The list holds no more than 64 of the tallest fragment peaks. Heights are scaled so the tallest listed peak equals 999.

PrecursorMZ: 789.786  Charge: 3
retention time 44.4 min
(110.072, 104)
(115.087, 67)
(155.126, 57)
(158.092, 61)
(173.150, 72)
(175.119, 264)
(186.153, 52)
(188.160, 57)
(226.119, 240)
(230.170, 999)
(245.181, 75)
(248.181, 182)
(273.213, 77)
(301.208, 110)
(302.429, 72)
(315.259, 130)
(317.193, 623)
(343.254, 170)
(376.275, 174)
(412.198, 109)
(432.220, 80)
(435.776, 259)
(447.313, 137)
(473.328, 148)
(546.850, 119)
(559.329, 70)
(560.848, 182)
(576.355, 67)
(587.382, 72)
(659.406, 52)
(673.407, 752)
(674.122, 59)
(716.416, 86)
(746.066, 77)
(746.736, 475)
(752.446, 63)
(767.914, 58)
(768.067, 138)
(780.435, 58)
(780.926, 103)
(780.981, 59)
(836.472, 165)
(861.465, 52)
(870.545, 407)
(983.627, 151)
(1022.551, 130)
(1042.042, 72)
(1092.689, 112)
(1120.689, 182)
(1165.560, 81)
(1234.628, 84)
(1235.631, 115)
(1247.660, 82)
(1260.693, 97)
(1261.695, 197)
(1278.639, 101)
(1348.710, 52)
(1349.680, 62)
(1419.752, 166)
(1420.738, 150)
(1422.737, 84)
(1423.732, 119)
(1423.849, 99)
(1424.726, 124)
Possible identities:
- (tmt)-PK(tmt)ADIHPQWYPEAK(tmt): 99%
Mods: a TMT 6/10/11-plex tag on the N-terminus, a TMT 6/10/11-plex tag on K2 and a TMT 6/10/11-plex tag on K14; Formula: C103[13C]12H174N23[15N]3O27; Share of listed intensity explained: 42%; From protein: Large ribosomal subunit protein bL31 (rpmE, Q31L35); Species: Synechococcus elongatus; Measured neutral mass: 2366.336 Da; Order taken from the database: P1-D4, P7-Q8
Matched peaks: immonium H at 110.072, intact tag at 230.170, y1+ at 376.275, PQW internal at 412.198, b4++ at 435.776, y2+ at 447.313, y3-NH3+ at 559.329, b6++ at 560.848, y3+ at 576.355, y4+ at 673.407, y5+ at 836.472, b4+ at 870.545, b5+ at 983.627, y6+ at 1022.551, a6+ at 1092.689, b6+ at 1120.689, y8+ at 1247.660

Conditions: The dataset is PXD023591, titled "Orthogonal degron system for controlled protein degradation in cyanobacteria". In terms of species, the sample is from Synechococcus elongatus PCC 7942 = FACHB-805. The sample: strain: PCC 7942; method: TMT labelling, nanoLC-MS/MS Q Exactive HF-X, HCD DDA; mixed conditions: uninduced, 2 h induced, 4 h induced degron system (3 replicates each). Protein cleavage by trypsin.